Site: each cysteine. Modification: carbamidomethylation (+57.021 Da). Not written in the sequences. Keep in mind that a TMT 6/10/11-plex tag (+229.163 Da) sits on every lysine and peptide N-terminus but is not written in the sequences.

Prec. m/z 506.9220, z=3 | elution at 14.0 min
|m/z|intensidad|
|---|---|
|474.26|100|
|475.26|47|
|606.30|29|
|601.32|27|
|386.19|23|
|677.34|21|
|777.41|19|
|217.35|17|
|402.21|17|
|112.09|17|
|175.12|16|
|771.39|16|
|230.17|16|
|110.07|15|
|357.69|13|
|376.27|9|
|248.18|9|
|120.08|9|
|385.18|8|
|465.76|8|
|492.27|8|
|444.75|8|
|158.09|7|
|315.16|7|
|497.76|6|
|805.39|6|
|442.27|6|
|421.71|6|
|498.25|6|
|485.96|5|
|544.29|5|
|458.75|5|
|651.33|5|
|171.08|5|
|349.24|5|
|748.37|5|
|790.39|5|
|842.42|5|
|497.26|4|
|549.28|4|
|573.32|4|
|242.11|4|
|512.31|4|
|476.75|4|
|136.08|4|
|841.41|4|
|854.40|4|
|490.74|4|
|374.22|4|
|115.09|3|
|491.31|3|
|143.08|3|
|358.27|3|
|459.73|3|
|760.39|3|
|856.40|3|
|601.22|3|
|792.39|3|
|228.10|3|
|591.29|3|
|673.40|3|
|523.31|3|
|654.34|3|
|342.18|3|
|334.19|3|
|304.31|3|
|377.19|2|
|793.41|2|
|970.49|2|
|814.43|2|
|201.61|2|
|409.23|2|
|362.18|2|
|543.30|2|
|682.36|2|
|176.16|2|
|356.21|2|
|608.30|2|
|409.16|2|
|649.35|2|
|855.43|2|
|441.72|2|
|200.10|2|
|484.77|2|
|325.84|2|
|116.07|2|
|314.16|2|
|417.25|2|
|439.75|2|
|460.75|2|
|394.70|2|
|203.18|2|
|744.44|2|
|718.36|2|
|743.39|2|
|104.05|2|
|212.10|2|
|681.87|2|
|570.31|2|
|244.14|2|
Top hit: GSP(ox)GGP(ox)GAAGFP(ox)GGR, probability 0.75
Peak labels:
175.12  y1
402.21  y4
201.61  y4++
549.28  y5
606.30  y6
677.34  y7
748.37  y8
805.39  y9
459.73  y10++
374.22  b2
544.29  b4
601.32  b5
771.39  b7
842.42  b8
970.49  b10
158.09  y1-NH3
385.18  y4-NH3
356.21  b2-H2O
573.32  a5
743.39  a7
814.43  a8
200.10  int. GAA
228.10  int. P(ox)GG
242.11  int. P(ox)GA
112.09  imm(R-NH3)
120.08  imm(F)
230.17  tag ion

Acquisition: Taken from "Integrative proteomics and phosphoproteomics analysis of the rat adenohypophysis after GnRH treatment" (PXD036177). Origin (species): Rattus norvegicus. The sample: material: adenohypophysis; multiplexed conditions: negative control and GnRH (gonadorelin) treated. Enzyme: trypsin. Instrument: Q Exactive HF, HCD.